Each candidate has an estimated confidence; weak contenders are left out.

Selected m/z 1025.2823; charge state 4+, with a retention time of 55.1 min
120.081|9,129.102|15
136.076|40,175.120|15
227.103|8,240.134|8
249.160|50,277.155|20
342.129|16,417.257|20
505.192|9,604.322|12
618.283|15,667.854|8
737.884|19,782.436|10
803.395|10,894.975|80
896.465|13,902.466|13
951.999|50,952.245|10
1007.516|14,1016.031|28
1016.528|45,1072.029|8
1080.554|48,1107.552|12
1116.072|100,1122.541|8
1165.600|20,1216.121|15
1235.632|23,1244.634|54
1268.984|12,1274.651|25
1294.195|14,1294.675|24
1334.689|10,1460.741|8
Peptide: YLPEDYLGKVYGIVGTVAEQNPEFAPFARDILDNKR
How sure: 90%
Molecular formula: C188H285N47O56 | Theoretical neutral mass: 4097.0898 Da | Error: +2.5 ppm | Cleavages seen: 13 of 35 | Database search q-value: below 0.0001 | Organism: Akkermansia muciniphila | Observed mass: 4097.100 Da | Order not fixed by the main ion series: Y1-L2, P3-D5, Y6-V10, Y11-V14, P22-D33, N34-K35
Fragment ions: 120.081 is F immonium, 136.076 is Y immonium, 175.120 is y1, 227.103 is int(PE), 249.160 is a2, 277.155 is b2, 342.129 is int(PED), 417.257 is y3, 505.192 is int(PEDY), 618.283 is b5, 894.975 is y15²⁺, 951.999 is y16²⁺, 1007.516 is y17-NH3²⁺, 1016.031 is y17²⁺, 1016.528 is y17²⁺ isotope, 1072.029 is y18-NH3²⁺, 1080.554 is y18²⁺, 1107.552 is y19-NH3²⁺, 1116.072 is y19²⁺, 1165.600 is y20²⁺, 1216.121 is y21²⁺, 1235.632 is y22-H2O²⁺, 1244.634 is y22²⁺, 1274.651 is y34³⁺, 1460.741 is y26²⁺

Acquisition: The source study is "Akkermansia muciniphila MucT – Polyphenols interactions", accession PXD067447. Species of origin: Akkermansia muciniphila ATCC BAA-835. Conditions of this sample: strain: MucT (ATCC BAA-835); material: cells; medium: basal medium; treatment: vehicle control; time: 21 h. The proteins underwent trypsin digestion. Note that the data were acquired on Orbitrap Exploris 480 with HCD fragmentation.